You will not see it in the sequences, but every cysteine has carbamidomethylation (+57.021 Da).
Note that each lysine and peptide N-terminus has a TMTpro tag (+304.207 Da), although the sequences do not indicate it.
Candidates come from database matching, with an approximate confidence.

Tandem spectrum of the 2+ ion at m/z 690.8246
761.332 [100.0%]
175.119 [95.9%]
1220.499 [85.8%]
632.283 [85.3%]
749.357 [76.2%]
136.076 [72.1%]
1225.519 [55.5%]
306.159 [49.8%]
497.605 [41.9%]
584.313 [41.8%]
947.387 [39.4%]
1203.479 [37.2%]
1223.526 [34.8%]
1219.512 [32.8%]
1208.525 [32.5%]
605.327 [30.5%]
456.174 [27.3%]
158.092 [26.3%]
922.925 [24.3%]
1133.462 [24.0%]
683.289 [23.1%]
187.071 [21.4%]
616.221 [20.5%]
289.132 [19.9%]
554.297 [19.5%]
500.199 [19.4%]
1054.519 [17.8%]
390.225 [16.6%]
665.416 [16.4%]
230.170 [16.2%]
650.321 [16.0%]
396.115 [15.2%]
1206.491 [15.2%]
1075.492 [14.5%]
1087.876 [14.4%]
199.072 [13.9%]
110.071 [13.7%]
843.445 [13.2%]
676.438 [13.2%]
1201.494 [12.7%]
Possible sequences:
- EADEYYMR, 99%
Elemental formula: C54[13C]7H90N12[15N]2O20S | Matched intensity: 47% | Bond coverage: 5 of 7 | Protein: Protein shisa-6 (SHISA6, Q6ZSJ9) | Protein's organism: Homo sapiens | Measured neutral mass: 1379.635 Da | Stretches of unproven order: A2-D3
Annotation:
y5 761.332
y1 175.119
y4 632.283
b4 749.357
immonium Y 136.076
y2 306.159
y7 947.387
int. EYY 456.174
y1-NH3 158.092
int. AD 187.071
y2-NH3 289.132
b6 1075.492

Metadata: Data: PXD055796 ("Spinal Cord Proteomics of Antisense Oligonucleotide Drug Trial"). The sample was obtained from Homo sapiens. The sample: run type: fraction series; material: spinal cord tissue; extract: high-pH reversed-phase peptide fraction; fraction: 28. Protease for the digest: trypsin. Instrument and fragmentation method: Orbitrap Astral, HCD.